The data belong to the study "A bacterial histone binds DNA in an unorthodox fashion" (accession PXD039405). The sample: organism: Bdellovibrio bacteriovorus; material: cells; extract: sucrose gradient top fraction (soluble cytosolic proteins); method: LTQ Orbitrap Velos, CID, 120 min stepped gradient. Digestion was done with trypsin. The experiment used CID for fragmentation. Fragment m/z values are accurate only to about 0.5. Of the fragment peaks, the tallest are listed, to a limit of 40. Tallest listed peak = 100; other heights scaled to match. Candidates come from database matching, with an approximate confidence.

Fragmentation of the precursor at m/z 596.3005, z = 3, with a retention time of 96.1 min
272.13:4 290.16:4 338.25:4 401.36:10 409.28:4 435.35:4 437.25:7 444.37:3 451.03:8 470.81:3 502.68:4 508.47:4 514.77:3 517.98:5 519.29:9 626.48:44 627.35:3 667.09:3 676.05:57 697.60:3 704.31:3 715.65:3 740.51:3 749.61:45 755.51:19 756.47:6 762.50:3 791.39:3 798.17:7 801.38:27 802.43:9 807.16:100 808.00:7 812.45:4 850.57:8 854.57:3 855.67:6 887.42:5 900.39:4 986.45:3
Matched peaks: 272.13 (b3-18) | 290.16 (b3) | 401.36 (y7^2) | 437.25 (b4) | 444.37 (b8^2) | 519.29 (y9^2) | 626.48 (y11^2) | 676.05 (y12^2) | 704.31 (y6) | 749.61 (y13^2) | 801.38 (y7) | 802.43 (y7 isotope) | 807.16 (y14^2) | 850.57 (y15^2) | 887.42 (b8) | 900.39 (y8) | 986.45 (b9)
Putative IDs:
  SSDFVTLHVPETPETK - 99%
Theoretical neutral mass: 1785.8785 Da
Precursor error: +0.7 ppm
Matched intensity: 75%
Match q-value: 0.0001
Taxon: Bdellovibrio bacteriovorus
Observed mass: 1785.880 Da
Residues whose order the peaks leave open: T6-L7, E11-K16